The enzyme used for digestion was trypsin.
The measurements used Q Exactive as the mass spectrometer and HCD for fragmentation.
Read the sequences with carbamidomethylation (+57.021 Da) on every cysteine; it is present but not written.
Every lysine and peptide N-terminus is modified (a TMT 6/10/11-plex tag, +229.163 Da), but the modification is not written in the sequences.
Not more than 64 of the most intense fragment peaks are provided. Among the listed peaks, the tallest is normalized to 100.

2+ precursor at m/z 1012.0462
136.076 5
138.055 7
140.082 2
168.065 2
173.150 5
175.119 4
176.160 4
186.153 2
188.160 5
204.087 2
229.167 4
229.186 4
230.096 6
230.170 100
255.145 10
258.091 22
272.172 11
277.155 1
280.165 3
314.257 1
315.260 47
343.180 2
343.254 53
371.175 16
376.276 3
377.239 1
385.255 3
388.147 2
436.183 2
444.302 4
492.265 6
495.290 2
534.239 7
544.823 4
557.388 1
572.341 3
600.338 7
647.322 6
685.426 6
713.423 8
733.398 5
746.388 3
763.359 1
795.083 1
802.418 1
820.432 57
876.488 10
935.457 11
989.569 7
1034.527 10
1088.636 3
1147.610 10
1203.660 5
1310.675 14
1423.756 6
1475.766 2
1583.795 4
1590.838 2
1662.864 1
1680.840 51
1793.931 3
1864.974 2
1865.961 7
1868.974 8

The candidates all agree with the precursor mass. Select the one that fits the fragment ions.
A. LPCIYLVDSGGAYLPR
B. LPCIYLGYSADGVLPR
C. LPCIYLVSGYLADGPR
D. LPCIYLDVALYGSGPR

Answer A: LPCIYLVDSGGAYLPR. How many b and y ions match? 20 for A, 14 for B, 15 for C and 15 for D.

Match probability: 0.99
Fragment ions:
136.076: immonium Y
175.119: y1+
230.096: int. PC-CO
230.170: intact tag
255.145: y2-NH3+
258.091: int. PC
272.172: y2+
277.155: int. IY
315.260: a1+
343.254: b1+
371.175: int. PCI
385.255: y3+
534.239: int. PCIY
572.341: a3+
600.338: b3+
647.322: y12-NH3++
685.426: a4+
713.423: b4+
733.398: y7+
746.388: int. PCIYLV
802.418: y8-H2O+
820.432: y8+
876.488: b5+
935.457: y9+
989.569: b6+
1034.527: y10+
1088.636: b7+
1147.610: y11+
1203.660: b8+
1310.675: y12+
1423.756: y13+
1475.766: b12+
1583.795: y14+
1680.840: y15+